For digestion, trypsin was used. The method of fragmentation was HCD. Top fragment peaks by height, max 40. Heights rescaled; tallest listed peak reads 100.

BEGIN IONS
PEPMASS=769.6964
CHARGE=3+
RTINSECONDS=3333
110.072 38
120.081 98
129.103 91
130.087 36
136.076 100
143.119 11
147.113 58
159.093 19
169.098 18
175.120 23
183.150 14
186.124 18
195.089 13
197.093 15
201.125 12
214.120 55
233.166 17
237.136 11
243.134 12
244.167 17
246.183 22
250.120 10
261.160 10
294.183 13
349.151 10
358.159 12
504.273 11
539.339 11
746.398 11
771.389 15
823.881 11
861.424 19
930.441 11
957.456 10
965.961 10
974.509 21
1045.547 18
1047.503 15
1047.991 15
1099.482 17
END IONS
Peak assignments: none
Call: unknown